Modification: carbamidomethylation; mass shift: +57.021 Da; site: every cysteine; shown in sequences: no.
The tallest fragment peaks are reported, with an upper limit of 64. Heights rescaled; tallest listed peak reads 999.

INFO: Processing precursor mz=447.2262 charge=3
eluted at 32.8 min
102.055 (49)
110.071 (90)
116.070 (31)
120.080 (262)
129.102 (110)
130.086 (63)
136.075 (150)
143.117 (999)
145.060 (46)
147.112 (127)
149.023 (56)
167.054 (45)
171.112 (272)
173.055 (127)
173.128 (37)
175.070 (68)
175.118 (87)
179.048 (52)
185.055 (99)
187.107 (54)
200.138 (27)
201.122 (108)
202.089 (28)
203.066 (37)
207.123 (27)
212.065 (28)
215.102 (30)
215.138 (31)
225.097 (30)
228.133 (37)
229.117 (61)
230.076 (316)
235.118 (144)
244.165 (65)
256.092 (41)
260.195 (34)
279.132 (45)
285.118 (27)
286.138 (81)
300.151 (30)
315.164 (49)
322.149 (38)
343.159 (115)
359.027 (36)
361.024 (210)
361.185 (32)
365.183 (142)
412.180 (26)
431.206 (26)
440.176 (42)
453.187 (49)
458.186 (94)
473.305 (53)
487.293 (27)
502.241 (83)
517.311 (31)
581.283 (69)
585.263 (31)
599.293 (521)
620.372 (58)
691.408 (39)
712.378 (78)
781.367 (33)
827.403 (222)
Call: AVDGGLDIPHSMK
Match confidence: 0.99
PTMs: none
Molecular formula: C57H94N16O19S
Monoisotopic mass: 1338.6602 Da
Error: -2.5 ppm
Measured neutral mass: 1338.657 Da
Specificity: one end was not made by the enzyme
Marked peaks: 110.071 is H immonium | 129.102 is y1-H2O | 130.086 is y1-NH3 | 143.117 is a2 | 145.060 is int DG-CO | 147.112 is y1 | 171.112 is b2 | 173.055 is int DG | 187.107 is int VD-CO | 201.122 is int LD-CO | 207.123 is int PH-CO | 215.102 is int VD | 225.097 is int HS | 228.133 is int GGL | 229.117 is int LD | 230.076 is int DGG | 235.118 is int PH | 286.138 is b3 | 300.151 is y5++ | 315.164 is a4 | 322.149 is int PHS | 343.159 is b4 | 365.183 is y3 | 453.187 is int PHSM | 502.241 is y4 | 581.283 is y5-H2O | 599.293 is y5 | 712.378 is y6 | 827.403 is y7

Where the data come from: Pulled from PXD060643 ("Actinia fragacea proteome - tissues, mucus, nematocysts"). Sample: Actinia fragacea. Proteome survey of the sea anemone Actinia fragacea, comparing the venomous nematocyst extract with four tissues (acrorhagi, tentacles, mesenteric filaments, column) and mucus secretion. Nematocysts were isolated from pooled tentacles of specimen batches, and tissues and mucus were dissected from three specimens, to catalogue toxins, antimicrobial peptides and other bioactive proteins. Sample details: extract: SDT buffer protein extract, trypsin digest. The peptides come from proteins digested with trypsin. The peptide ions were fragmented by HCD; the mass spectrometer was Q Exactive HF.